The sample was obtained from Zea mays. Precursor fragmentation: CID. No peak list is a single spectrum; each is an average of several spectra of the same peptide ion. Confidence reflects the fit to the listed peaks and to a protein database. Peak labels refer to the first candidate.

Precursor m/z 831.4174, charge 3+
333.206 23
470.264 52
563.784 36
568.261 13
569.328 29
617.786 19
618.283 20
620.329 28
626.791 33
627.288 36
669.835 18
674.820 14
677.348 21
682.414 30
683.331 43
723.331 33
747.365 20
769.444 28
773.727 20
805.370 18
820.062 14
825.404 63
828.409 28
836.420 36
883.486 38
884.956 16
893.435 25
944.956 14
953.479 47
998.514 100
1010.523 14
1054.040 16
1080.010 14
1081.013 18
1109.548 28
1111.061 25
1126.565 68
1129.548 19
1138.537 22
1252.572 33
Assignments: {"y3 +VSK": 333.206, "y4 +H": 470.264, "y5 +V": 569.328, "y6 +L": 682.414, "y7 +S": 769.444, "y8 +N": 883.486, "y9 +D": 998.514, "y10 +Q": 1126.565, "y10++": 563.784, "y11++ +I": 620.329, "y19++": 1010.523, "y20++ +S": 1054.040, "y21++ +N": 1111.061, "b7": 723.331, "b8 +I": 836.420, "b9 +G": 893.435, "b12 +SGT": 1138.537, "b13++ +N(deam)": 627.288, "b16++ +IQD": 805.370, "y10-NH3": 1109.548, "y18-H2O++": 944.956, "b6-H2O": 568.261, "b13-H2O++": 618.283, "b14-H2O++": 674.820, "parent-H2O+++": 825.404}
Likeliest peptide: GDVNSIHIGSGTN(deam)IQDNSLVHVSK
Match confidence: very likely, 90%
Also possible: GDVNSIHIGSGTNIQ(deam)DNSLVHVSK - long shot, 5%
Mods: deamidation on N13; Formula: C104H170N32O39; Intensity explained: 69%; Stretches of unproven order: G1-V3, I6-H7, S10-T12, V22-K24